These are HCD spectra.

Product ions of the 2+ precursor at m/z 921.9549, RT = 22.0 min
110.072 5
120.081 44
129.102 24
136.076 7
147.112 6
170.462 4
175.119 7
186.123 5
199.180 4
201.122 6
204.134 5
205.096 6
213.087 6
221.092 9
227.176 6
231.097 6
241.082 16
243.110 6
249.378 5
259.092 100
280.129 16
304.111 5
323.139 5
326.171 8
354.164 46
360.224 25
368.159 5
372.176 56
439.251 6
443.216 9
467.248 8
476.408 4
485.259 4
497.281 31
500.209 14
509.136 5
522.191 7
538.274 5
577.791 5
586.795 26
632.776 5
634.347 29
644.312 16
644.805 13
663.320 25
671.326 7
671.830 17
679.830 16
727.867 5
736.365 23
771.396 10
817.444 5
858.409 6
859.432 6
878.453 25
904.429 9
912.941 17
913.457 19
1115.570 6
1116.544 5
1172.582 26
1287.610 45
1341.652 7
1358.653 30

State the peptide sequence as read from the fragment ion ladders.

In neutral form, the 2+ precursor at m/z 921.9549 has a mass of 1841.895 Da.

y fragments, read from the C-terminus, starting with one water and one proton (19.018):
y1 147.112: +128.094 = K
y2 204.134: +57.022 = G
y ion 360.224: +156.090 = possibly R, or G + V (order not shown)
y ion 497.281: +137.057 = H
y ion 634.347: +137.066 = H
y ion 771.396: +137.049 = H
y ion 1115.570: +344.174 = an unresolved gap
y ion 1172.582: +57.012 = G
y ion 1287.610: +115.028 = perhaps D
y ion 1358.653: +71.043 = A
Going from the last y ion to the whole peptide (MH+): 484.25 = an unresolved gap

Start at 1.007 (a proton) and follow the b series from the N-terminus:
b2 259.092: +258.085 = perhaps E + E
b3 372.176: +113.084 = L/I
b4 485.259: +113.083 = L/I
b ion 671.326: +186.067 = possibly W, or A + D, or E + G (order not shown)

Combined: [258.085 Da]LLA[115.028 Da]G[344.174 Da]HHH[156.090 Da]GK. These steps give only the mass of each gap. Each L may be isoleucine.

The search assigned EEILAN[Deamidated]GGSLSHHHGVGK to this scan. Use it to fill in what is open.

Gap 258.085 -> EE (258.085)
Gap 115.028 -> N[Deamidated] (115.027)
Gap 344.174 -> GSLS (344.170)
Gap 156.090 -> GV (156.090)
Whole peptide: calculated 1841.902 Da, measured 1841.895.

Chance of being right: 99%
What each peak is: 110.072 is immonium H | 129.102 is y1-H2O | 147.112 is y1 | 186.123 is y2-H2O | 199.180 is IL-CO internal | 201.122 is SL internal | 204.134 is y2 | 227.176 is IL internal | 231.097 is a2 | 241.082 is b2-H2O | 259.092 is b2 | 354.164 is b3-H2O | 360.224 is y4 | 372.176 is b3 | 467.248 is b4-H2O | 485.259 is b4 | 497.281 is y5 | 577.791 is y12-H2O++ | 586.795 is y12++ | 634.347 is y6 | 644.312 is y13++ | 671.326 is b6 | 679.830 is y14++ | 727.867 is y15-NH3++ | 736.365 is y15++ | 771.396 is y7 | 912.941 is parent-H2O++ | 913.457 is parent-NH3++ | 1115.570 is y11 | 1172.582 is y12 | 1287.610 is y13 | 1358.653 is y14